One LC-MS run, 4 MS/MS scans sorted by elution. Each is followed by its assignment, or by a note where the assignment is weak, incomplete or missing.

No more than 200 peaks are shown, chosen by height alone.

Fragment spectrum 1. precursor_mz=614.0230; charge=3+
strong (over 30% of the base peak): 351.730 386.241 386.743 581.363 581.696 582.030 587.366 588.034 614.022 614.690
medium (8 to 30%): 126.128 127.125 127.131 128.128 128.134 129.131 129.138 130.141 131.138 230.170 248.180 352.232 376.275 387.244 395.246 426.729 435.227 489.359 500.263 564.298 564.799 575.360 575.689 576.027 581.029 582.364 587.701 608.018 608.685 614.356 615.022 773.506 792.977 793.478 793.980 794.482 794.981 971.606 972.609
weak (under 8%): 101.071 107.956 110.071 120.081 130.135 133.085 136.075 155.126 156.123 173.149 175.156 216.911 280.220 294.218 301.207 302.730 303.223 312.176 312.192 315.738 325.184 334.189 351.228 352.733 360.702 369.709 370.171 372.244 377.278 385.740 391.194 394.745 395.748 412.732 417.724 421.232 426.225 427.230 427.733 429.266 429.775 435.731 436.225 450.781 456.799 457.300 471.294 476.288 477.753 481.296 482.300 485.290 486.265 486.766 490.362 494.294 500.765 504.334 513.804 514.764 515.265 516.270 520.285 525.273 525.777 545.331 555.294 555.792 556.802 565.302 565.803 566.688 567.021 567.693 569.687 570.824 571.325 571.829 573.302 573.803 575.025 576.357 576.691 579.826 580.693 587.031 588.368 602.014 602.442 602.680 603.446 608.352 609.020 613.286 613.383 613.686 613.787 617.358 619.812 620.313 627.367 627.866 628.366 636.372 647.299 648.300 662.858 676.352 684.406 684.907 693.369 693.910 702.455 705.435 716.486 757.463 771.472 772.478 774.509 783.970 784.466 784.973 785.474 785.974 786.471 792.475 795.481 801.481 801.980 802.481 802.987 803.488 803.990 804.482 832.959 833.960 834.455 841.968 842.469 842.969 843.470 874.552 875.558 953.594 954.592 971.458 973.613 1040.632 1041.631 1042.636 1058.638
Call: (tmt)-K(tmt)DS(ph)PTGNLLK(tmt)
Reliability: 99%
Calculated monoisotopic mass: 1839.0476 Da; Backbone bonds with an ion: 9 of 9; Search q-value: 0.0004
Marked peaks: prec-H3PO4³⁺ 581.36; b3-H3PO4²⁺ 386.24; prec-H3PO4³⁺ M+1 581.70; prec-H3PO4³⁺ M+2 582.03; prec³⁺ 614.02; b2²⁺ 351.73; prec³⁺ M+2 614.69; b3-H3PO4²⁺ M+1 386.74; prec³⁺ M+1 614.36; reporter 130.14; reporter 127.13; reporter 131.14; reporter 129.13; reporter 128.13; y7 971.61; y1 376.28; reporter 126.13; reporter 128.13; reporter 129.14; cleaved tag 230.17; prec-H3PO4³⁺ M+3 582.36; reporter 127.13; y2 489.36; b3²⁺ 435.23; y7 M+1 972.61; b2²⁺ M+1 352.23; prec-H2O³⁺ 608.02; prec-H2O³⁺ M+2 608.69; prec³⁺ M+3 615.02; y5 773.51; b3-H3PO4²⁺ M+2 387.24; y7 M+2 973.61; b7-H3PO4²⁺ 570.82; y3 602.44; b5-H2O²⁺ 525.27; prec-H2O³⁺ M+1 608.35; b8-H3PO4²⁺ 627.37; b8-H3PO4²⁺ M+1 627.87; b5-H3PO4²⁺ 485.29; y1 M+1 377.28; b3-H3PO4 771.47; b3²⁺ M+1 435.73; b3-H3PO4 M+1 772.48; y8-H3PO4 1040.63; y4 716.49; y2 M+1 490.36; b7-H3PO4²⁺ M+1 571.33; b7²⁺ 619.81; b5-H2O²⁺ M+1 525.78; y5 M+1 774.51; b1²⁺ 294.22; b2²⁺ M+2 352.73; b8²⁺ 676.35; y6 M+1 875.56; y8-H3PO4 M+1 1041.63; prec-H2O³⁺ M+3 609.02; b3-H2O²⁺ 426.23; y6 874.55; y3 M+1 603.45; b6-H3PO4²⁺ 513.80; reporter 130.14; y7-H2O M+1 954.59; b8-H3PO4²⁺ M+2 628.37; y7-H2O 953.59; b2 702.46; internal-PTGN 370.17; y8-H3PO4 M+2 1042.64; b7-H3PO4²⁺ M+2 571.83; y6-NH3²⁺ 429.27; b7²⁺ M+1 620.31

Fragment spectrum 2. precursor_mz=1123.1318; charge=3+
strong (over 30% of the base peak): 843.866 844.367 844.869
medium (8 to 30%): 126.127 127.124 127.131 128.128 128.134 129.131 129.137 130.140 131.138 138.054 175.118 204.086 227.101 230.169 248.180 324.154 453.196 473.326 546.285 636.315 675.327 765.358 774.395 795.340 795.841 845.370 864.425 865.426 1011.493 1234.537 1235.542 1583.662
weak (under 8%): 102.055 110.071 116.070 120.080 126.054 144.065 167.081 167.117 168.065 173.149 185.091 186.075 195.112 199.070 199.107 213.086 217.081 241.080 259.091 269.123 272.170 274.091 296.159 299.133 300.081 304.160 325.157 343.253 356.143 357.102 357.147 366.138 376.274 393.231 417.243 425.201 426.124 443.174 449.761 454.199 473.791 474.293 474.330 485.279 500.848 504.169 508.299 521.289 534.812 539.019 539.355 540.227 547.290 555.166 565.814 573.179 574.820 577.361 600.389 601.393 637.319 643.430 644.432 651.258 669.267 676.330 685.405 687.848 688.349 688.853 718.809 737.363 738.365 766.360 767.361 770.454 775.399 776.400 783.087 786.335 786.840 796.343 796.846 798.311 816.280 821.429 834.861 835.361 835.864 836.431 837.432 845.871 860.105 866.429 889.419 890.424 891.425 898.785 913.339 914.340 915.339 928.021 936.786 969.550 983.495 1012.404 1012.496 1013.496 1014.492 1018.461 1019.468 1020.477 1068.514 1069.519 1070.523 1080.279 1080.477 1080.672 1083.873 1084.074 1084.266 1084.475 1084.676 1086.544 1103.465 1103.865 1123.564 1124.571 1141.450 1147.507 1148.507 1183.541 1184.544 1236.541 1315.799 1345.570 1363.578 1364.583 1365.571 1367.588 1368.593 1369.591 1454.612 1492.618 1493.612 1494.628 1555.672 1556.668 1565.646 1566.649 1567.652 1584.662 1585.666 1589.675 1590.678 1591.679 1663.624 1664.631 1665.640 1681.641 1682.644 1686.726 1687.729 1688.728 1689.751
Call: (tmt)-YQDEVFGDS(ph)DSEPPEESEEDVEELER
Reliability: 75%
Other contenders: (tmt)-YQDEVFGDSDS(ph)EPPEESEEDVEELER [25%]
Marked peaks under the best match: y14²⁺ 843.87; y14²⁺ M+1 844.37; y14²⁺ M+2 844.87; b5 864.43; y14²⁺ M+3 845.37; b6 1011.49; b4 765.36; cleaved tag 230.17; y1 175.12; reporter 127.13; b3 636.32; y10 1234.54; reporter 127.12; reporter 128.13; reporter 126.13; reporter 128.13; y6 774.40; b5 M+1 865.43; b12-H3PO4 1583.66; y5 675.33; reporter 130.14; reporter 129.13; internal-EPPE 453.20; internal-EP 227.10; y4 546.29; y13²⁺ M+1 795.84; y13²⁺ 795.34; reporter 129.14; reporter 131.14; internal-EPP 324.15; y10 M+1 1235.54; y3 417.24; y7 889.42; b12-H3PO4 M+1 1584.66; b6 M+1 1012.50; y8 1018.46; internal-PEE 356.14; y14 1686.73; y11 1363.58; y13 1589.68; y14-H2O²⁺ 834.86; imm F 120.08; internal-EP-CO 199.11; y13²⁺ M+2 796.34; b4 M+1 766.36; y9 1147.51; b8 1183.54; y14 M+1 1687.73; y14-H2O²⁺ M+1 835.36; y2 304.16; y8 M+1 1019.47; imm E 102.06; y11 M+1 1364.58; y5 M+1 676.33; internal-PP 195.11; y13 M+1 1590.68; y6 M+1 775.40; b6 M+2 1013.50; b12-H3PO4 M+2 1585.67; y10 M+2 1236.54; b8 M+1 1184.54; a5 836.43; b12-H2O 1663.62; y7 M+1 890.42; b2 521.29; internal-SE-H2O 199.07; b3 M+1 637.32; b7 1068.51; y14 M+2 1688.73; b12 1681.64; b5 M+2 866.43; b10-H3PO4 1367.59; y12 1492.62; y14-H2O²⁺ M+2 835.86; b1 393.23; b7 M+1 1069.52; y9 M+1 1148.51; internal-PPEESE 669.27; y13-H2O²⁺ 786.34; internal-PPEES 540.23; internal-EE 259.09; internal-EPPE M+1 454.20; b12-H2O M+1 1664.63; internal-EE-H2O 241.08; y13 M+2 1591.68; b4 M+2 767.36; y4 M+1 547.29; internal-SE 217.08; b10-H3PO4 M+1 1368.59; a6 983.50; a5 M+1 837.43; b12 M+1 1682.64; b12-H2O M+2 1665.64; b11-H3PO4 1454.61; y11-H2O 1345.57; y12 M+1 1493.61; a4 737.36; y7 M+2 891.43; internal-PEES 443.17; y13²⁺ M+3 796.85; internal-PP-CO 167.12; y13-H2O²⁺ M+1 786.84; y12 M+2 1494.63; b10-H3PO4 M+2 1369.59; internal-PEE M+1 357.15; y6 M+2 776.40; b7 M+2 1070.52; y8 M+2 1020.48; internal-EPP M+1 325.16; b6 M+3 1014.49

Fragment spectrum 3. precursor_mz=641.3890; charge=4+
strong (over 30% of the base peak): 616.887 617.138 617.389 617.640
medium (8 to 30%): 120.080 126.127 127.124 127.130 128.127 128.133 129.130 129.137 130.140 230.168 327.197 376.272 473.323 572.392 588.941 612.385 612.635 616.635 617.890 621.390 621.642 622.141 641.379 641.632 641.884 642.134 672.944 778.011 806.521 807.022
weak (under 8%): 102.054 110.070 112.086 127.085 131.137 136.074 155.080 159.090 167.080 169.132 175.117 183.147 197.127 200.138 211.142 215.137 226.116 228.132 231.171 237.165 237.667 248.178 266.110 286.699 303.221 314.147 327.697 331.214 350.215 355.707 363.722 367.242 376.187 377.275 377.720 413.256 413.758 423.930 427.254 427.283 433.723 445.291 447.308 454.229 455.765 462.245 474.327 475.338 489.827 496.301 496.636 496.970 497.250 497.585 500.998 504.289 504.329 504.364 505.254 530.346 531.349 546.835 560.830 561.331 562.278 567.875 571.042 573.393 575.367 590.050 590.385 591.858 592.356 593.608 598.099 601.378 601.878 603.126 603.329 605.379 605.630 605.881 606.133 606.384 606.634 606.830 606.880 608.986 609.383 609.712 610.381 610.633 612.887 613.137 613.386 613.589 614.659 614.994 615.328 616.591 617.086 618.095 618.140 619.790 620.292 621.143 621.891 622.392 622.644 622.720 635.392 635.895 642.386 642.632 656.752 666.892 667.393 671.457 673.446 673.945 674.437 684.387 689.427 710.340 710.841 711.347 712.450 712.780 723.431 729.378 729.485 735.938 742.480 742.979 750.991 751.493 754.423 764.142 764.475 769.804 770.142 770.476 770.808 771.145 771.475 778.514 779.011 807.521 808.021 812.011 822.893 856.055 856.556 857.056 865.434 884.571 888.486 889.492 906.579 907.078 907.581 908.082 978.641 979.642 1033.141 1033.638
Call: (tmt)-RTPS(ph)TVGPIPIRPPIVPVK(tmt)
Reliability: 50%
Other contenders: (tmt)-RT(ph)PSTVGPIPIRPPIVPVK(tmt) [50%]
Marked peaks under the best match: prec-H3PO4⁴⁺ 616.89; prec-H3PO4⁴⁺ M+1 617.14; prec-H3PO4⁴⁺ M+3 617.64; prec-H3PO4⁴⁺ M+2 617.39; prec⁴⁺ 641.38; y1 376.27; y13²⁺ 806.52; cleaved tag 230.17; prec⁴⁺ M+1 641.63; y10²⁺ 672.94; reporter 128.13; y13²⁺ M+1 807.02; reporter 128.13; reporter 127.13; reporter 126.13; reporter 129.13; b4-H3PO4²⁺ 327.20; reporter 127.12; prec⁴⁺ M+3 642.13; reporter 129.14; prec⁴⁺ M+2 641.88; reporter 130.14; y3 572.39; y12²⁺ 778.01; y10²⁺ M+1 673.45; reporter 131.14; y12²⁺ M+1 778.51; y14²⁺ 856.06; b5-H3PO4²⁺ 377.72; y15²⁺ 906.58; y1 M+1 377.28; b7-H3PO4²⁺ 455.77; y14²⁺ M+1 856.56; y13²⁺ M+2 807.52; y3²⁺ 286.70; y3 M+1 573.39; y15²⁺ M+1 907.08; y7 978.64; y7²⁺ 489.83; y10²⁺ M+2 673.95; y12²⁺ M+2 779.01; y8²⁺ 567.88; y2 475.34; y13²⁺ M+3 808.02; b6-H3PO4²⁺ 427.25; y15²⁺ M+2 907.58; b8-H3PO4²⁺ 504.29; y7 M+1 979.64; y4 671.46; b4-H3PO4²⁺ M+1 327.70; y14²⁺ M+2 857.06; internal-PIR 367.24; b9-H3PO4²⁺ 560.83; imm R-NH3 112.09; b9-H3PO4²⁺ M+1 561.33; y15²⁺ M+3 908.08; y14³⁺ 571.04; y11²⁺ 729.49; b4²⁺ 376.19; cleaved tag M+1 231.17

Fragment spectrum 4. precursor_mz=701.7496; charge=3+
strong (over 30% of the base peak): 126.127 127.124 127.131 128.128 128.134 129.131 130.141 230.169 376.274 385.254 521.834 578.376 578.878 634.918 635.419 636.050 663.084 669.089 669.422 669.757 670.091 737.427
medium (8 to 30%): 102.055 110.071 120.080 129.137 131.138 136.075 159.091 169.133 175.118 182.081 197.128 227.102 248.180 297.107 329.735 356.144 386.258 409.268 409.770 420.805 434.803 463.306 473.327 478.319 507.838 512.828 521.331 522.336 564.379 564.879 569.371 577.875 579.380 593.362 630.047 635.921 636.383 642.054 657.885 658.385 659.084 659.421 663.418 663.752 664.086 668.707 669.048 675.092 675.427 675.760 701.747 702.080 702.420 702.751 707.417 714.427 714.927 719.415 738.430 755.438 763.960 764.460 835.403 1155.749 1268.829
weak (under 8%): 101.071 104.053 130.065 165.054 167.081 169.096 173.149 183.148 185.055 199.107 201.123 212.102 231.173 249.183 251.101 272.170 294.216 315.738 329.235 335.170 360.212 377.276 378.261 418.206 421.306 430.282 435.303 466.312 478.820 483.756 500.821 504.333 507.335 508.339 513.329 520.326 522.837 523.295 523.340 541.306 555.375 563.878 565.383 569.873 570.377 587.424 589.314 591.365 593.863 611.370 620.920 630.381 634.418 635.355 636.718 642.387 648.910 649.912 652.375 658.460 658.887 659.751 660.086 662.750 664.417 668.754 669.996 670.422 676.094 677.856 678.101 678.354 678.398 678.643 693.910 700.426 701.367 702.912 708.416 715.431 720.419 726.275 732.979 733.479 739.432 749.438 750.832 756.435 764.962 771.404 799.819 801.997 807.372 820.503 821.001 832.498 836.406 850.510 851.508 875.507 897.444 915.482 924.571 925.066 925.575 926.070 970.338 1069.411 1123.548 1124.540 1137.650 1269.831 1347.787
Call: (tmt)-K(tmt)APISSLLPVSS(ph)PLR
Reliability: 85%
Other contenders: (tmt)-K(tmt)APISSLLPVS(ph)SPLR [10%]
Calculated monoisotopic mass: 2102.2270 Da; Backbone bonds with an ion: 11 of 14
Marked peaks under the best match: prec-H3PO4³⁺ 669.09; b7²⁺ 578.38; prec-H3PO4³⁺ M+1 669.42; b8²⁺ 634.92; b6²⁺ 521.83; y7-H3PO4 737.43; reporter 127.13; y3 385.25; prec-H3PO4³⁺ M+2 669.76; reporter 127.12; reporter 126.13; cleaved tag 230.17; reporter 128.13; reporter 129.13; reporter 128.13; b7²⁺ M+1 578.88; prec-H3PO4³⁺ M+3 670.09; reporter 130.14; b8²⁺ M+1 635.42; prec³⁺ 701.75; reporter 129.14; reporter 131.14; y1 175.12; b5²⁺ 478.32; prec³⁺ M+1 702.08; b6²⁺ M+1 522.34; b8²⁺ M+2 635.92; b2²⁺ 329.74; b4²⁺ 434.80; b7²⁺ M+2 579.38; b7-H2O²⁺ 569.37; y7-H3PO4 M+1 738.43; y7 835.40; b8 1268.83; prec³⁺ M+3 702.75; prec³⁺ M+2 702.42; b6-H2O²⁺ 512.83; b7 1155.75; internal-PV-CO 169.13; y3 M+1 386.26; internal-PV 197.13; b5²⁺ M+1 478.82; b6²⁺ M+2 522.84; b7-H2O²⁺ M+1 569.87; b1 587.42; b4²⁺ M+1 435.30; b8 M+1 1269.83; b1²⁺ 294.22; y5-H3PO4 541.31; y8-H3PO4 850.51; y11-H3PO4 1137.65; b10²⁺ 732.98; b6²⁺ M+3 523.34; b3²⁺ 378.26; internal-AP 169.10; y7²⁺ 418.21; internal-PISSLL 611.37; b7-H2O²⁺ M+2 570.38; b2 658.46; b6-H2O²⁺ M+1 513.33; y7 M+1 836.41; y8-H3PO4 M+1 851.51; y13-H3PO4 1347.79; cleaved tag M+1 231.17; y7-H3PO4 M+2 739.43; internal-IS 201.12; b10²⁺ M+1 733.48

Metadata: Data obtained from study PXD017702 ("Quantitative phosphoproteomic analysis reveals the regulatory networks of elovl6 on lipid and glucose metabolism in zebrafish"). The biological source of the sample is Danio rerio. Liver lysis in 8 M urea, trypsin digestion, TMT labelling and pooling, high-pH reverse-phase fractionation into 6 fractions, IMAC phosphopeptide enrichment; nanoLC (EASY-nLC 1000) Q Exactive Plus DDA, HCD. The sample: material: liver; extract: IMAC phosphopeptide enrichment; tmt mix: wild type and elovl6 knockout livers. Protease used: trypsin. Run on Q Exactive Plus, fragmented with HCD.